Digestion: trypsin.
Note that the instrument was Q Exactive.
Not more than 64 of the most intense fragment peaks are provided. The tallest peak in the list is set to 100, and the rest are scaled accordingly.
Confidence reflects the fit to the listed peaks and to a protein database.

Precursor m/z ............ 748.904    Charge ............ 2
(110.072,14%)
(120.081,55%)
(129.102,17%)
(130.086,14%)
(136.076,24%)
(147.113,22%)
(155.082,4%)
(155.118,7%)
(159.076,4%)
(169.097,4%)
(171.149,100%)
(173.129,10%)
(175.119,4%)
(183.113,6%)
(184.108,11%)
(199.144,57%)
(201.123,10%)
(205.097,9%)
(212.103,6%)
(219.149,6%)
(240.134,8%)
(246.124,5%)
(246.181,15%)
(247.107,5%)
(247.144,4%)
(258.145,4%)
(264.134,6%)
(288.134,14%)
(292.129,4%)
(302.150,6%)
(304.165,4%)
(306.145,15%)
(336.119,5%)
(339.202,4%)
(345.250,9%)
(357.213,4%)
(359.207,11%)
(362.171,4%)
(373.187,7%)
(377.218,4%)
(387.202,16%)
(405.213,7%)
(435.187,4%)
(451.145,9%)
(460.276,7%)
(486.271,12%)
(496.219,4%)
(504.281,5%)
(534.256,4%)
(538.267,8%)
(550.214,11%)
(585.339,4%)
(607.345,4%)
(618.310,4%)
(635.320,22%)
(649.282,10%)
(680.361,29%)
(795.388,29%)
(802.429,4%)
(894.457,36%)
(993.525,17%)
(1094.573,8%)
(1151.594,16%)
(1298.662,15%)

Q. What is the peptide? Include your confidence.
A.
1. VVFGSVVEGYDVVK, 0.99

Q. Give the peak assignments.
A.
y1: 147.113
y2: 246.181
y3: 345.250
y4: 460.276
y6: 680.361
y10: 1094.573
y11: 1151.594
y12: 1298.662
b2: 199.144
y1-H2O: 129.102
y1-NH3: 130.086
a2: 171.149
FG internal: 205.097
VF-CO internal: 219.149
VF internal: 247.144
FGS internal: 292.129
VFG internal: 304.165
GYD internal: 336.119
GYDV internal: 435.187
imm. F: 120.081
imm. Y: 136.076

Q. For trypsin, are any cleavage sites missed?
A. No site was missed.

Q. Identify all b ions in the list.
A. b2.

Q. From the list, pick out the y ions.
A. y1, y2, y3, y4, y6, y10, y11 and y12.